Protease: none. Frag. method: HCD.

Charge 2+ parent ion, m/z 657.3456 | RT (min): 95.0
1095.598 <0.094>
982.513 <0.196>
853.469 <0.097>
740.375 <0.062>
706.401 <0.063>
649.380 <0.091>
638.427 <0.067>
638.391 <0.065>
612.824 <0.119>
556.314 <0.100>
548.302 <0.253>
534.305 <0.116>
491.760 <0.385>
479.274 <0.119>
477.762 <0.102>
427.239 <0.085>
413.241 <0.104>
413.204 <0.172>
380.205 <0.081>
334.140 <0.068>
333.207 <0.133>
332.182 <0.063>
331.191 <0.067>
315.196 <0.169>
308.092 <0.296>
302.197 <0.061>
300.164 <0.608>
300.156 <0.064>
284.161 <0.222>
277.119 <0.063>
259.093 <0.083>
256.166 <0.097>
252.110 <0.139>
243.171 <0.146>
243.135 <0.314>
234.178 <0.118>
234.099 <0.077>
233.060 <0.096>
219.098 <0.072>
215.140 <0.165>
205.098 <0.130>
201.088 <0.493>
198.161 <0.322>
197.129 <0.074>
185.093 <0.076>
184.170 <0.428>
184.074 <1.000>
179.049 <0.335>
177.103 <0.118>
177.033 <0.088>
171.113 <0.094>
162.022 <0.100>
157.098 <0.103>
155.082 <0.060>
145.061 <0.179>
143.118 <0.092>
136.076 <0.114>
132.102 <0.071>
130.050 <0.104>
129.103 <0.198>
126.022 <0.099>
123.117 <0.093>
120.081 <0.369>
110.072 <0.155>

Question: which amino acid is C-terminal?
Alanine (A)

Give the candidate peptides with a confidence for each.
GGHKVGLGFELEA
Posterior probability: 0.99
Alternatives: none close

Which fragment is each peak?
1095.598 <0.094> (b11)
982.513 <0.196> (b10)
853.469 <0.097> (b9)
740.375 <0.062> (?)
706.401 <0.063> (b8)
649.380 <0.091> (b7)
638.427 <0.067> (?)
638.391 <0.065> (?)
612.824 <0.119> (b12 2+)
556.314 <0.100> (?)
548.302 <0.253> (b11 2+)
534.305 <0.116> (?)
491.760 <0.385> (b10 2+)
479.274 <0.119> (b5)
477.762 <0.102> (?)
427.239 <0.085> (b9 2+)
413.241 <0.104> (?)
413.204 <0.172> (?)
380.205 <0.081> (b4)
334.140 <0.068> (int GFE)
333.207 <0.133> (?)
332.182 <0.063> (y3)
331.191 <0.067> (?)
315.196 <0.169> (?)
308.092 <0.296> (?)
302.197 <0.061> (?)
300.164 <0.608> (?)
300.156 <0.064> (?)
284.161 <0.222> (?)
277.119 <0.063> (?)
259.093 <0.083> (?)
256.166 <0.097> (?)
252.110 <0.139> (b3)
243.171 <0.146> (?)
243.135 <0.314> (?)
234.178 <0.118> (?)
234.099 <0.077> (b3-H2O)
233.060 <0.096> (?)
219.098 <0.072> (y2)
215.140 <0.165> (?)
205.098 <0.130> (?)
201.088 <0.493> (y2-H2O)
198.161 <0.322> (?)
197.129 <0.074> (?)
185.093 <0.076> (?)
184.170 <0.428> (?)
184.074 <1.000> (?)
179.049 <0.335> (?)
177.103 <0.118> (?)
177.033 <0.088> (?)
171.113 <0.094> (?)
162.022 <0.100> (?)
157.098 <0.103> (?)
155.082 <0.060> (?)
145.061 <0.179> (?)
143.118 <0.092> (?)
136.076 <0.114> (?)
132.102 <0.071> (?)
130.050 <0.104> (?)
129.103 <0.198> (?)
126.022 <0.099> (?)
123.117 <0.093> (?)
120.081 <0.369> (immonium F)
110.072 <0.155> (immonium H)